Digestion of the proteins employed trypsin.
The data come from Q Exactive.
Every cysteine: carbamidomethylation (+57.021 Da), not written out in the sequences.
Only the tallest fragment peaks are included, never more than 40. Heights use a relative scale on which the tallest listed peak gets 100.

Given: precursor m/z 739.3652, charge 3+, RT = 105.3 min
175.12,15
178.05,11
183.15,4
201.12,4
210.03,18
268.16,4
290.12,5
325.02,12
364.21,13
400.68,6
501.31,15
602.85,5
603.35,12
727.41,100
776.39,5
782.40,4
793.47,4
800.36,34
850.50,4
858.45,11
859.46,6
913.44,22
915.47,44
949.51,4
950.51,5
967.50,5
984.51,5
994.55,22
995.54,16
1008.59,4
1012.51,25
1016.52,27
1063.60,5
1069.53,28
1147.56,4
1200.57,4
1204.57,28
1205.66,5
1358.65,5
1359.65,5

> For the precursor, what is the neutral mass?
2215.074 Da, found by subtracting 1.00728 from the m/z and multiplying the difference by 3.

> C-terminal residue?
Arginine, written R.

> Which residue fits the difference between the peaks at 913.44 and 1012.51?
The spacing of 99.07 matches valine (V), whose residue mass is 99.07.

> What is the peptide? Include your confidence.
LERDGNDIVGMTGMPEAALAR - 99%

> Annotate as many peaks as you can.
y1 (175.12) | int. GMT (290.12) | y7(2+) (364.21) | b7(2+) (400.68) | y5 (501.31) | y7 (727.41) | b7 (800.36) | y8 (858.45) | b8 (913.44) | y9 (915.47) | a9 (984.51) | b9 (1012.51) | y10 (1016.52) | b10 (1069.53) | y11 (1147.56) | b11 (1200.57) | y12 (1204.57) | b13 (1358.65) | b13 isotope (1359.65)